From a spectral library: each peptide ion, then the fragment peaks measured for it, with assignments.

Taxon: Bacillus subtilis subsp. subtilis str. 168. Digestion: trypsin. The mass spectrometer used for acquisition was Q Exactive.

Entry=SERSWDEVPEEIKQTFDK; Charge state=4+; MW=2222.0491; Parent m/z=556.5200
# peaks
* 101.072 : 28 imm. Q
* 102.056 : 73 imm. E
* 104.054 : 27
* 110.072 : 61
* 120.081 : 173 imm. F
* 129.103 : 260 y1-H2O
* 130.050 : 34
* 130.066 : 120
* 130.087 : 74 y1-NH3
* 136.076 : 87
* 138.092 : 25
* 147.113 : 164 y1
* 159.078 : 27
* 159.092 : 105 imm. W
* 173.130 : 25
* 175.120 : 34
* 186.124 : 26
* 189.088 : 55 a2
* 199.108 : 139 internal PE-CO
* 201.124 : 70
* 211.650 : 40
* 215.140 : 35
* 217.083 : 30 b2
* 221.094 : 24
* 226.120 : 22
* 227.104 : 140 internal PE
* 230.115 : 30 internal QT
* 245.078 : 64 internal DE
* 246.125 : 25
* 248.039 : 164
* 262.141 : 53 y2
* 322.187 : 52
* 332.042 : 195
* 344.148 : 20 internal DEV
* 356.147 : 170 internal PEE
* 373.184 : 27 b3
* 375.166 : 41
* 381.166 : 16 b6²⁺
* 409.208 : 35 y3
* 418.235 : 26
* 441.237 : 25
* 460.215 : 21 b4
* 469.232 : 32 internal PEEI
* 471.744 : 19
* 481.225 : 17
* 510.253 : 65 y4
* 544.242 : 19
* 560.286 : 27 y9-H2O²⁺
* 569.297 : 45 y9²⁺
* 618.302 : 111 a5
* 632.259 : 17
* 638.315 : 40 y5
* 646.295 : 36 b5
* 667.358 : 27 y11²⁺
* 761.323 : 212 b6
* 766.415 : 59 y6
* 862.377 : 27
* 890.365 : 426 b7
* 961.463 : 24
* 989.422 : 32 b8
* 1008.534 : 81 y8
* 1137.577 : 35 y9
* 1216.607 : 62
* 1234.634 : 999 y10
//
Confidence in the match: 99%

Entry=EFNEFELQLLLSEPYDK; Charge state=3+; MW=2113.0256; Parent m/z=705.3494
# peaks
* 101.072 : 105 imm. Q
* 102.056 : 44 a1
* 120.081 : 200 imm. F
* 129.066 : 53
* 129.102 : 65 y1-H2O
* 130.087 : 46 y1-NH3
* 131.118 : 34
* 136.076 : 40 imm. Y
* 147.113 : 92 y1
* 187.145 : 27
* 197.129 : 44
* 199.181 : 142 internal LL-CO
* 201.124 : 31 internal LS
* 215.140 : 31
* 217.083 : 45 internal SE
* 226.083 : 31 internal NE-H2O
* 226.121 : 31
* 227.177 : 85 internal LL
* 231.113 : 129
* 233.128 : 85 internal PY-CO
* 242.150 : 168 internal LQ
* 244.093 : 113 internal NE
* 244.129 : 32 y2-H2O
* 249.124 : 178 a2
* 259.109 : 89 b2-H2O
* 261.124 : 55 internal PY
* 262.142 : 180 y2
* 277.119 : 137 b2
* 312.157 : 35
* 314.136 : 33 internal SEP
* 353.181 : 30 internal ELQ-H2O
* 355.235 : 33 internal LQL
* 371.192 : 36 internal ELQ
* 373.152 : 148 b3-H2O
* 374.141 : 28
* 376.151 : 266 internal PYD
* 388.152 : 26
* 391.160 : 97 b3
* 394.162 : 27
* 425.200 : 71 y3
* 485.170 : 32
* 502.190 : 152 b4-H2O
* 504.246 : 64 y4-H2O
* 520.205 : 125 b4
* 522.257 : 999 y4
* 604.245 : 40
* 632.233 : 30
* 633.288 : 110 y5-H2O
* 649.257 : 102 b5-H2O
* 651.298 : 63 y5
* 667.273 : 38 b5
* 738.332 : 516 y6
* 778.304 : 49 b6-H2O
* 779.296 : 48 b6-NH3
* 796.315 : 166 b6
* 851.415 : 608 y7
* 892.390 : 39
* 909.401 : 51 b7
* 964.499 : 303 y8
* 1020.438 : 31 b8-NH3
* 1037.456 : 140 b8
* 1077.588 : 170 y9
* 1133.513 : 43 b9-NH3
* 1150.528 : 56
//
Confidence in the match: 99%

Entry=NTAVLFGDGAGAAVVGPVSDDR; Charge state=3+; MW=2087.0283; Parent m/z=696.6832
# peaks
* 110.072 : 57
* 116.071 : 43
* 120.081 : 420 imm. F
* 129.066 : 60 internal GA
* 129.103 : 181
* 130.087 : 45
* 136.076 : 231
* 143.082 : 86 internal AA
* 143.118 : 42 internal AV-CO
* 147.113 : 90
* 155.082 : 91 internal GP
* 157.134 : 459
* 159.092 : 118
* 169.134 : 89 internal PV-CO
* 171.077 : 47
* 171.114 : 43 internal AV
* 173.092 : 41 internal TA
* 173.130 : 45
* 175.119 : 313 y1
* 185.129 : 181
* 185.166 : 42
* 186.125 : 72
* 188.104 : 72 a2
* 197.129 : 48 internal PV
* 200.104 : 62 internal AGA
* 201.124 : 67
* 216.098 : 441 b2
* 228.136 : 48
* 230.077 : 127 internal GDG
* 233.166 : 60
* 254.151 : 48 internal VGP
* 269.125 : 54 b3-H2O
* 287.136 : 258 b3
* 290.146 : 308 y2
* 301.149 : 95
* 329.147 : 91
* 332.230 : 45
* 373.178 : 41 y7²⁺
* 386.203 : 200 b4
* 403.269 : 77
* 492.205 : 143 y4
* 516.351 : 54
* 517.274 : 42
* 591.280 : 61 y5
* 630.358 : 69
* 688.328 : 642 y6
* 702.429 : 68
* 745.349 : 999 y7
* 801.433 : 41
* 817.404 : 70
* 844.416 : 697 y8
* 943.485 : 172 y9
* 964.469 : 254
* 1003.484 : 131 b11
* 1014.531 : 102 y10
* 1015.522 : 41
* 1056.518 : 43 b12-H2O
* 1063.543 : 88
* 1074.515 : 41 b12
* 1128.531 : 42 b13-NH3
* 1274.639 : 59
* 1700.921 : 53
* 1757.958 : 371
* 1905.026 : 639
//
Confidence in the match: 99%